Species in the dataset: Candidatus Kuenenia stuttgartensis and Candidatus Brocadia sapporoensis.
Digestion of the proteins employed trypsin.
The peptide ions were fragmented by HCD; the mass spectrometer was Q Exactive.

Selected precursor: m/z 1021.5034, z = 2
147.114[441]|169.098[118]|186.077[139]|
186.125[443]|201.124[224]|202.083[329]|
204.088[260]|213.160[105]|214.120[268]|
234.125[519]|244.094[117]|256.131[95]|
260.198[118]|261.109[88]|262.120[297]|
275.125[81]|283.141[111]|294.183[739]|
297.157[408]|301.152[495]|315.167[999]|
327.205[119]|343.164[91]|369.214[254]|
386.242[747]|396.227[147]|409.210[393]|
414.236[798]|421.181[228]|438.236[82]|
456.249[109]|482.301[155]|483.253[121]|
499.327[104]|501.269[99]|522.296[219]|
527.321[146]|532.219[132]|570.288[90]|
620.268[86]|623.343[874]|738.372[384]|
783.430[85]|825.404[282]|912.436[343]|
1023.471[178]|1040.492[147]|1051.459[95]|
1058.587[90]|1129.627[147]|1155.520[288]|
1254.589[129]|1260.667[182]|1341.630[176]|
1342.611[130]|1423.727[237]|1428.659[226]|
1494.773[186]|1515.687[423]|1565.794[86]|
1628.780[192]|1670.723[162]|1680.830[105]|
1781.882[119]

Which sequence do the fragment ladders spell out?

The neutral mass calculated from the precursor m/z 1021.5034 and charge 2+ is 2040.992 Da.

y series | from C-terminus | start H2O + H+ (19.018):
y1 147.114: +128.096 = K
y2 294.183: +147.069 = F
y3 409.210: +115.027 = D
y4 522.296: +113.086 = L/I
y5 623.343: +101.047 = T
y6 738.372: +115.029 = tentatively D
y7 825.404: +87.032 = S
y8 912.436: +87.032 = S
y9 1040.492: +128.056 = Q
y10 1155.520: +115.028 = D
y11 1254.589: +99.069 = V
y12 1341.630: +87.041 = S
y13 1428.659: +87.029 = S
y14 1515.687: +87.028 = S
y15 1628.780: +113.093 = L/I
What is left from the last y ion to MH+: 413.22 = a stretch that the mass alone does not identify

b ladder (N-terminus first), start = proton (1.007):
b2 201.124: +200.117 = maybe L/I + S, or T + V; order not shown
b3 315.167: +114.043 = N
b4 414.236: +99.069 = V
b5 527.321: +113.085 = L/I

Reading, N- to C-terminus: [gap 200.117]NVLSSSVDQSS[gap 115.029]TLDFK (unresolved stretches are given as masses). L stands for leucine or isoleucine, which have the same mass.

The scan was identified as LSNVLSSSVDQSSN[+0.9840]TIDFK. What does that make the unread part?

200.117: LS, 200.116 by calculation
115.029: N[+0.9840], 115.027 by calculation
Calculated mass 2040.985 Da; observed 2040.992 Da.

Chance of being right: 99%
Fragment matches: y1 147.114, NV-CO internal 186.125, b2 201.124, SN internal 202.083, VL internal 213.160, NV internal 214.120, DQ internal 244.094, SNV-H2O internal 283.141, y2 294.183, b3-H2O 297.157, SNV internal 301.152, b3 315.167, NVL internal 327.205, VDQ internal 343.164, a4 386.242, b4-H2O 396.227, y3 409.210, b4 414.236, a5 499.327, y4 522.296, b5 527.321, y5 623.343, y6 738.372, y7 825.404, y8 912.436, y9-NH3 1023.471, y9 1040.492, y10 1155.520, y11 1254.589, y12 1341.630, y13 1428.659, y14 1515.687, y15 1628.780